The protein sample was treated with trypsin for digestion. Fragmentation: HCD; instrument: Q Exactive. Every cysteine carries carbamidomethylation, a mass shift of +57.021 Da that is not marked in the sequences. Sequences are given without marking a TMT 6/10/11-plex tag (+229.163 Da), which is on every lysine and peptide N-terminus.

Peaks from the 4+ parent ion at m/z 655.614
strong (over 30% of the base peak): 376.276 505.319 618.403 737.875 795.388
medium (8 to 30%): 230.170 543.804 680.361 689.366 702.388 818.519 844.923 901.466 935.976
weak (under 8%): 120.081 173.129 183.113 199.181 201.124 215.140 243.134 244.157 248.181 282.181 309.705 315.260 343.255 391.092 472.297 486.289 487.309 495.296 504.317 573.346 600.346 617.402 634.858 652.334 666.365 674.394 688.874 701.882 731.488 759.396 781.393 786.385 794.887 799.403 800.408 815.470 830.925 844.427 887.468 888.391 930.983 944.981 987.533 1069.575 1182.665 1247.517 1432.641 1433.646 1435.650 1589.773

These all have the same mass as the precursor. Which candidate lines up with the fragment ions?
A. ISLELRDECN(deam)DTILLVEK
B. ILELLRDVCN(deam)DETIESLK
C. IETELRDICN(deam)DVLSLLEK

The answer is C. Matched b and y ions stand at 3 for A, 4 for B and 21 for C.

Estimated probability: 99%
Matched peaks: {"376.28": "y_1", "505.32": "y_2", "618.40": "y_3", "309.71": "y_3^2", "731.49": "y_4", "818.52": "y_5", "343.26": "b_1", "472.30": "b_2", "573.35": "b_3", "702.39": "b_4", "815.47": "b_5", "486.29": "b_6^2", "543.80": "b_7^2", "600.35": "b_8^2", "680.36": "b_9^2", "737.88": "b_10^2", "1589.77": "b_11", "795.39": "b_11^2", "844.92": "b_12^2", "901.47": "b_13^2", "944.98": "b_14^2", "487.31": "y_2-18", "244.16": "y_2-18^2", "701.88": "y_10-18^2", "1069.58": "b_7-17", "1182.67": "b_8-17", "786.39": "b_11-18^2", "935.98": "b_14-18^2", "315.26": "a_1", "674.39": "a_4", "173.13": "internal-LS-28", "183.11": "internal-LS-18", "201.12": "internal-LS", "215.14": "internal-EL-28", "243.13": "internal-EL", "391.09": "internal-CN(deam)D", "230.17": "intact tag"}